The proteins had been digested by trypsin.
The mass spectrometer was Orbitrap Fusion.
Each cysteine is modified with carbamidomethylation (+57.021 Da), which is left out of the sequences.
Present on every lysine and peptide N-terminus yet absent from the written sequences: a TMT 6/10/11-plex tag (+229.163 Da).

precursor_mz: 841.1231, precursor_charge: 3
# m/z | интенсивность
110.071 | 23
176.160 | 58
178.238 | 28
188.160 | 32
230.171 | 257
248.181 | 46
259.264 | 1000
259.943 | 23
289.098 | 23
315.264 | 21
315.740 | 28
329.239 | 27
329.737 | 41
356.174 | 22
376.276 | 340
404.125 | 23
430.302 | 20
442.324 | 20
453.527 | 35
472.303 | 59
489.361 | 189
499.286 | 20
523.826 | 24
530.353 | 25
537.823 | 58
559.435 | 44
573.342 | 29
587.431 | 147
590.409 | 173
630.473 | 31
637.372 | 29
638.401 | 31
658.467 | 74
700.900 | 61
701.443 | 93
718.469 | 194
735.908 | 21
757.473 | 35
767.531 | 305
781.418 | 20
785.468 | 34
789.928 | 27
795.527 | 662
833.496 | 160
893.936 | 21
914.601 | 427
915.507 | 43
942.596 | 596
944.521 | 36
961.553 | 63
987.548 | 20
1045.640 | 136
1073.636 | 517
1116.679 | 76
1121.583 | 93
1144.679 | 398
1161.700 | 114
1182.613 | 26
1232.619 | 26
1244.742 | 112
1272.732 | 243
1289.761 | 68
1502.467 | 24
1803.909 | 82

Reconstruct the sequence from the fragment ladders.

The precursor has m/z 841.1231 and charge 3+, which gives a neutral mass of 2520.347 Da.

y ladder as read from the C-terminus, with water plus a proton (19.018) as the base:
y1 376.276: +357.258 = K(+229.16)
y2 489.361: +113.085 = L/I
y3 590.409: +101.048 = T
y4 718.469: +128.060 = Q
y5 833.496: +115.027 = D
y6 961.553: +128.057 = Q
y7 1121.583: +160.030 = C(+57.02)
Mass difference, last y ion to MH+: 1399.77 = a gap (residues unknown)

b series read N-terminus first; origin at a proton (1.007):
b1 587.431: +586.424 = K(+229.16) with the terminal +229.16
b2 658.467: +71.036 = A
b3 795.527: +137.060 = H
b4 942.596: +147.069 = F
b5 1073.636: +131.040 = M
b6 1144.679: +71.043 = A
b7 1272.732: +128.053 = Q
b? 1803.909: +531.177 = a gap (residues unknown)

Given the precursor mass, the b ion at 1272.732 and the y ion at 1121.583 break bonds that are 128.05 apart: Q

The spectrum matches KAHFMAQQCQDQTLK, whose calculated mass is 2520.355 Da. The ladders do not distinguish L from I.

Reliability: 99%
Assigned peaks: 376.276 y1 +K, 489.361 y2 +L, 590.409 y3 +T, 718.469 y4 +Q, 833.496 y5 +D, 961.553 y6 +Q, 1121.583 y7 +C, 587.431 b1 +K, 658.467 b2 +A, 329.737 b2 2+, 795.527 b3 +H, 942.596 b4 +F, 1073.636 b5 +M, 1144.679 b6 +A, 1272.732 b7 +Q, 700.900 b8 2+ +Q, 1803.909 b11 +CQD, 701.443 y4-NH3, 944.521 y6-NH3, 1232.619 y8-NH3, 893.936 b11-NH3 2+, 559.435 a1, 630.473 a2, 767.531 a3, 914.601 a4, 1045.640 a5, 1116.679 a6, 1244.742 a7, 289.098 internal-QC, 356.174 internal-AHF, 404.125 internal-CQD, 110.071 Imm-H, 230.171 whole tag